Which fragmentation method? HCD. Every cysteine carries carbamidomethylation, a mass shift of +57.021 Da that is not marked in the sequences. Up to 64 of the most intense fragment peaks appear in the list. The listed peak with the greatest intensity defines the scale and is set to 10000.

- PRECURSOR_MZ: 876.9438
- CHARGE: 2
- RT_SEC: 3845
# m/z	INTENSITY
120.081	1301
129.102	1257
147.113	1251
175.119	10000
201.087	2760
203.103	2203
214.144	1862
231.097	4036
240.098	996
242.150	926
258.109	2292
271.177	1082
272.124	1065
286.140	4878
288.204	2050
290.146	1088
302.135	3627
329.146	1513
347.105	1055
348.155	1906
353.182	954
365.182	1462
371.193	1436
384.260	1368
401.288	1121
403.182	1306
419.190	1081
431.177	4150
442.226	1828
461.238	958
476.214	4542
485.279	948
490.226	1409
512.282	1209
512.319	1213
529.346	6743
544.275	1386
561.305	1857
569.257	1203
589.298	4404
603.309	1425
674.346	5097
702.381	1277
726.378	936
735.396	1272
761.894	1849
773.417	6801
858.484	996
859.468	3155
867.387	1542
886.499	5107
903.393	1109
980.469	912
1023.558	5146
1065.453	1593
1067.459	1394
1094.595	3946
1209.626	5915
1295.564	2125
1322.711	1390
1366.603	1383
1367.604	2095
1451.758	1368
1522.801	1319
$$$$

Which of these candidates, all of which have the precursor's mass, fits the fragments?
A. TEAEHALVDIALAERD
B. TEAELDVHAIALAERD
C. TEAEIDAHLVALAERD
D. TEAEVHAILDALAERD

Candidate C. b and y ions with a match: 13 for A, 16 for B, 21 for C and 13 for D.

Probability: 0.99
Peak annotations:
EA internal 201.087
a2 203.103
b2 231.097
y2 290.146
b3 302.135
a4 403.182
y3 419.190
b4 431.177
y4 490.226
y9 2+ 512.282
y5 603.309
y6 674.346
y13 2+ 726.378
y14 2+ 761.894
y7 773.417
b8 867.387
y8 886.499
b9 980.469
y9 1023.558
y10 1094.595
y11 1209.626
y12 1322.711
y13 1451.758
y14 1522.801